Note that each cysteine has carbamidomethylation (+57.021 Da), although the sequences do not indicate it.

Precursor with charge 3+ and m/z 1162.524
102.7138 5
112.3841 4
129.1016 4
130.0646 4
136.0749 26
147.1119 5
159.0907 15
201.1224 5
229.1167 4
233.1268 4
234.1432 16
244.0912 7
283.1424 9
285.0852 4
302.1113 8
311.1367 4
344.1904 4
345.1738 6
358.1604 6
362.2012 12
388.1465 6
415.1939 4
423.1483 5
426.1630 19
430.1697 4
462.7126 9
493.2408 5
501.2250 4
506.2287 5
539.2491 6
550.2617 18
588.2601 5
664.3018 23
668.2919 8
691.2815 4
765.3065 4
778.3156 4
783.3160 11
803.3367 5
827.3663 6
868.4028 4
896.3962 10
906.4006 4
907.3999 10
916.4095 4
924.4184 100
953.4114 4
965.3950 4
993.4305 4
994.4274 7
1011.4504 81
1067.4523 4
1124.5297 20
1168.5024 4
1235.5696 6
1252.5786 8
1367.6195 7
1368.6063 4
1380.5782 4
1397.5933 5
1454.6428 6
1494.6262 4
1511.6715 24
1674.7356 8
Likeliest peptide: YFDLEDLGNTTGAWDLYGSDQLSPYNGMQSK (very high)
Mods: none
Molecular formula: C154H221N37O54S
Monoisotopic mass: 3484.5405 Da
Share of listed intensity explained: 91%
Cleavages seen: 24 of 30
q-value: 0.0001
Order not shown by the fragments: Y1-F2, T11-L16
Labelled peaks:
147.1119: y1
234.1432: y2
362.2012: y3
493.2408: y4
550.2617: y5
664.3018: y6
827.3663: y7
924.4184: y8
462.7126: y8²⁺
1011.4504: y9
506.2287: y9²⁺
1124.5297: y10
1252.5786: y11
1367.6195: y12
1454.6428: y13
1511.6715: y14
1674.7356: y15
311.1367: b2
426.1630: b3
539.2491: b4
668.2919: b5
783.3160: b6
896.3962: b7
953.4114: b8
1067.4523: b9
1168.5024: b10
129.1016: y1-H2O
344.1904: y3-H2O
345.1738: y3-NH3
906.4006: y8-H2O
907.3999: y8-NH3
993.4305: y9-H2O
994.4274: y9-NH3
1235.5696: y11-NH3
765.3065: b6-H2O
1380.5782: b13-NH3
283.1424: a2
868.4028: a7
201.1224: internal LS
229.1167: internal DL
244.0912: internal DQ
302.1113: internal WD
358.1604: internal DLE
388.1465: internal GSDQ
415.1939: internal WDL
423.1483: internal YGSD
430.1697: internal GAWD
691.2815: internal PYNGMQ
136.0749: imm Y
159.0907: imm W

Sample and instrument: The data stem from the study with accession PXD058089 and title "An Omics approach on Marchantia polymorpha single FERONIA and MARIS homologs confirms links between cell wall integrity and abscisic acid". Sample organism: Marchantia polymorpha. Sample conditions: run type: fraction series; material: thallus with rhizoids; pooled conditions: Tak-1, Tak-2, Mpfer-1, Mpmri-1; extract: strong cation exchange fractionation; fraction: SCX fraction 7. Proteolysis: trypsin. Instrument: Q Exactive Plus (fragmentation by HCD).